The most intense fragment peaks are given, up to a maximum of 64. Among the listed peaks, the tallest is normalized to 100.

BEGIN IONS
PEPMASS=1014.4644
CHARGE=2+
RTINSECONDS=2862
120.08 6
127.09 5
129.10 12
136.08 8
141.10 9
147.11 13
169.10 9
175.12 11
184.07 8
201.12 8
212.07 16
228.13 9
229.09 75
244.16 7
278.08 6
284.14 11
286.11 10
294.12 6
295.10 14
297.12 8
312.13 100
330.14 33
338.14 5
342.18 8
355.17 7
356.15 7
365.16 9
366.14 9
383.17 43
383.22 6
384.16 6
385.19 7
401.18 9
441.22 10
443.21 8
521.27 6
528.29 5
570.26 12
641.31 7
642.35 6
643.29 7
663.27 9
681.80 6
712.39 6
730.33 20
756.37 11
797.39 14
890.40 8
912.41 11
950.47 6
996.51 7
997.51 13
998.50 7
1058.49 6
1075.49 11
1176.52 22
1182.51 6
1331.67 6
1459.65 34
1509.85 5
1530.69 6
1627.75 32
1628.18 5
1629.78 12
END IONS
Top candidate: NNTAPAPWTYDNIEYMK
Match confidence: very strong, 99%
Close rivals: none close
Modified residues: none; Error: +2.4 ppm; Explained intensity: 66%; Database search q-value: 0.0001; Observed mass: 2026.914 Da; Order not shown by the fragments: N12-I13, Y15-M16
Ions assigned: y1 at 147.11, y3 at 441.22, y4 at 570.26, y6 at 797.39, y7 at 912.41, y8 at 1075.49, y9 at 1176.52, y10^2 at 681.80, y11 at 1459.65, y11^2 at 730.33, y12 at 1530.69, y13 at 1627.75, b2 at 229.09, b3 at 330.14, b4 at 401.18, y1-H2O at 129.10, b2-NH3 at 212.07, b3-H2O at 312.13, b4-H2O at 383.17, AP-CO internal at 141.10, AP internal at 169.10, NI internal at 228.13, PW internal at 284.14, PWT internal at 385.19, PWTYD internal at 663.27, imm Y at 136.08

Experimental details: Digested with trypsin. The spectra were recorded on Q Exactive HF.